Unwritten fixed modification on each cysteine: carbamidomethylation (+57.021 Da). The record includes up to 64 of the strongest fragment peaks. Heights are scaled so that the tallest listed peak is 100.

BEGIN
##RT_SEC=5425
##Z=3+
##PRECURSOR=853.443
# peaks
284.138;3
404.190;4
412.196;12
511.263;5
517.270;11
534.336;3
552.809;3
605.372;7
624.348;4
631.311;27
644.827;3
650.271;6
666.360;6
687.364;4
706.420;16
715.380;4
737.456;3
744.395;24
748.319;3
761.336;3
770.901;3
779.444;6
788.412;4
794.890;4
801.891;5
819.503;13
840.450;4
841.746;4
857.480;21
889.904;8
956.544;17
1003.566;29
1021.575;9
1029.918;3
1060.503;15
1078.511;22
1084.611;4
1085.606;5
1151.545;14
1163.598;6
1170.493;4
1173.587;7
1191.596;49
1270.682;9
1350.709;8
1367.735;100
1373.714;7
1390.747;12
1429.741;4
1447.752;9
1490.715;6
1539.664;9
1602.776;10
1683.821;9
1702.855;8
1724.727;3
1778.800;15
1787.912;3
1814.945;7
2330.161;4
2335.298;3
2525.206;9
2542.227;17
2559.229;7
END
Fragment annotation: 404.190: y4, 517.270: y5, 631.311: y6, 744.395: y7, 857.480: y8, 956.544: y9, 1084.611: y10, 1270.682: y11, 1367.735: y12, 1078.511: b11, 1191.596: b12, 644.827: b13^2, 1602.776: b15, 801.891: b15^2, 1814.945: b17, 840.450: y8-NH3, 1350.709: y12-NH3, 715.380: b8-H2O, 1060.503: b11-H2O, 1173.587: b12-H2O, 1163.598: a12, 284.138: int PW, 412.196: int PWQ, 511.263: int PWQV, 624.348: int PWQVL, 1085.606: y10 13C
Peptide candidates:
1. IIGGSHAPEDTIPWQVLLNIDGGR [0.90]
Monoisotopic mass: 2557.3289 Da | Intensity explained: 58% | Bond coverage: 10 of 23 | Neutral mass: 2557.307 Da | Order taken from the database: I1-T11, D21-R24

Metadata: The enzyme used for digestion was trypsin. Instrument of acquisition: timsTOF Pro.